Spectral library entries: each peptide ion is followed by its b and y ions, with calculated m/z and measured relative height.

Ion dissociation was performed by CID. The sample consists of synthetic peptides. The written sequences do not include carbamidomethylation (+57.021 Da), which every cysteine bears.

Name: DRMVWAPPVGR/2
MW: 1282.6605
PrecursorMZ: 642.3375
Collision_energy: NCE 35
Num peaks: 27
232.140 1 y2+
263.161 1 y5++
272.135 6 b2+
331.209 1 y3+
344.665 1 b5++
380.184 1 b6++
403.176 2 b3+
428.262 1 y4+
428.710 2 b7++
441.253 1 y8++
477.237 1 b8++
502.244 4 b4+
506.773 57 y9++
525.314 17 y5+
555.282 3 b10++
584.824 100 y10++
596.352 13 y6+
688.324 4 b5+
759.361 15 b6+
782.431 10 y7+
856.413 2 b7+
881.499 6 y8+
953.466 1 b8+
1012.540 23 y9+
1052.535 3 b9+
1109.556 9 b10+
1168.641 1 y10+

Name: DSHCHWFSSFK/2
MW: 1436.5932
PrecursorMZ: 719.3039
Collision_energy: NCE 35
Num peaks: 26
294.181 4 y2+
308.160 1 y5++
319.111 1 b5++
340.125 5 b3+
381.213 6 y3+
412.151 2 b6++
468.245 11 y4+
485.685 2 b7++
500.156 8 b4+
529.201 2 b8++
549.745 7 y8++
572.717 9 b9++
615.314 17 y5+
618.274 87 y9++
637.215 21 b5+
646.251 4 b10++
661.790 100 y10++
801.393 23 y6+
823.294 13 b6+
938.452 30 y7+
970.362 15 b7+
1057.395 4 b8+
1098.483 37 y8+
1144.427 3 b9+
1235.542 1 y9+
1291.495 6 b10+

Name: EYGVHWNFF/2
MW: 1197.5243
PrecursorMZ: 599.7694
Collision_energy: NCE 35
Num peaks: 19
293.113 5 b2+
313.155 54 y2+
350.135 2 b3+
425.206 1 y6++
427.198 4 y3+
443.696 2 b7++
449.203 2 b4+
453.716 5 y7++
517.230 100 b8++
535.248 4 y8++
586.262 12 b5+
613.277 5 y4+
750.336 14 y5+
772.341 7 b6+
849.404 2 y6+
886.384 32 b7+
906.426 26 y7+
1033.453 56 b8+
1069.489 1 y8+

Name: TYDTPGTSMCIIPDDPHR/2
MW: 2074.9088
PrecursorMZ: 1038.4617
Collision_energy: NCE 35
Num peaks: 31
312.178 1 y2+
409.231 34 y3+
481.193 2 b4+
524.258 12 y4+
578.246 1 b5+
627.292 1 y10++
635.267 3 b6+
639.284 1 y5+
721.332 2 y12++
736.315 100 b7+
736.337 100 y6+
749.842 3 y13++
798.369 22 y14++
823.347 2 b8+
848.893 15 y15++
849.421 23 y7+
906.406 7 y16++
954.387 7 b9+
962.505 6 y8+
1114.418 2 b10+
1122.536 10 y9+
1227.502 9 b11+
1253.577 3 y10+
1340.586 32 b12+
1340.609 32 y11+
1498.678 1 y13+
1552.666 6 b14+
1595.730 11 y14+
1667.693 5 b15+
1696.778 1 y15+
1901.804 4 b17+